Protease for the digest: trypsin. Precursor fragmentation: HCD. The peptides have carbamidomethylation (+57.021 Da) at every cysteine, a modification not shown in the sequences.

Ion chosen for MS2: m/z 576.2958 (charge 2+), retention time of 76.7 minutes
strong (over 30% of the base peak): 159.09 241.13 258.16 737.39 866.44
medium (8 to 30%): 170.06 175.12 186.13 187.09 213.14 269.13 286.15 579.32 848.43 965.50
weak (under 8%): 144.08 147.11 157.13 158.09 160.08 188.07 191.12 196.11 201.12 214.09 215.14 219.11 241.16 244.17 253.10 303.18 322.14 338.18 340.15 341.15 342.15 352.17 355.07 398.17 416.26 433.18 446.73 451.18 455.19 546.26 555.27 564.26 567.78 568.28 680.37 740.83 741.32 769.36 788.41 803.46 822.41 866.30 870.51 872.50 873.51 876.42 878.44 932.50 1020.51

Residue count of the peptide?
The peptide has 9 residues.

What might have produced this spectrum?
* WVEGTYIQR: confident, 99%

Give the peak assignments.
mz,ion
866.44,y7
258.16,a2
737.39,y6
159.09,Imm-W
965.50,y8
848.43,y7-H2O
286.15,b2
579.32,y4
175.12,y1
416.26,y3
680.37,y5
303.18,y2
568.28,parent-NH3++ isotope
451.18,int. EGTY
322.14,int. GTY
567.78,parent-NH3++
158.09,y1-NH3

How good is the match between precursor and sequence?
m/z (calc) = 576.2958; error = -0.1 ppm.